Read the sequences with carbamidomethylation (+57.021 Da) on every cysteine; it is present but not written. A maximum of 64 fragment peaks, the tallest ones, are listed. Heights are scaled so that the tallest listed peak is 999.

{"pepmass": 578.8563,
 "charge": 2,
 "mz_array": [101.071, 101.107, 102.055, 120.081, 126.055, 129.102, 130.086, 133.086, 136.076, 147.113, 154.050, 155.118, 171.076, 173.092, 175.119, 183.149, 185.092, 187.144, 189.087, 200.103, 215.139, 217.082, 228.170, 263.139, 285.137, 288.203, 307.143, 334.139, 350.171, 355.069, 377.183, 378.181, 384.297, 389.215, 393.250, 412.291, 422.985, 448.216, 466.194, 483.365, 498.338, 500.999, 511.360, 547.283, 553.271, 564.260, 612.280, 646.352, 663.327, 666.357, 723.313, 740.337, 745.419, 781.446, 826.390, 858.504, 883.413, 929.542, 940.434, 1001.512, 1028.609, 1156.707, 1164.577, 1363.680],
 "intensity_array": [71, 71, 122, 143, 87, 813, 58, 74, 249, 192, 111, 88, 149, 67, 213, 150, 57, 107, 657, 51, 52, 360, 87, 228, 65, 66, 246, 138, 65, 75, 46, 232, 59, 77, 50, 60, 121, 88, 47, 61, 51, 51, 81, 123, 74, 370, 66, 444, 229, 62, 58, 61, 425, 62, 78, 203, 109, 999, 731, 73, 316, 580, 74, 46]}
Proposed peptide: KVALVVVTGDR (99%)
Mods: none
Calculated mass: 1155.6976 Da
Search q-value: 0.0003
Order not fixed by the main ion series: T8-D10
Labelled peaks: 175.119 -> y1; 448.216 -> y4; 547.283 -> y5; 646.352 -> y6; 745.419 -> y7; 858.504 -> y8; 929.542 -> y9; 1028.609 -> y10; 228.170 -> b2; 412.291 -> b4; 511.360 -> b5; 101.107 -> a1; 384.297 -> a4; 483.365 -> a5; 1156.707 -> precursor

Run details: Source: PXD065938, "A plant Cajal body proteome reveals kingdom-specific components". The specimen is from Nicotiana benthamiana. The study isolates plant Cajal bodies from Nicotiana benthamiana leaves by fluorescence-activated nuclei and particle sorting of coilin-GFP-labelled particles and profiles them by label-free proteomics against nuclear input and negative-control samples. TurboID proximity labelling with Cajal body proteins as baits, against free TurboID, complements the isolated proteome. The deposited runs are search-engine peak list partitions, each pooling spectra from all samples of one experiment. Recorded for this sample: material: leaf nuclear fractions and isolated Cajal bodies; extract: fluorescence-activated sorted nuclei and particles, crosslink reversed; method: label-free, Orbitrap Exploris 480, top20 HCD; pooled peak list. Protease: trypsin. Processing: isotope clusters collapsed and converted to charge 1; other peaks left as measured.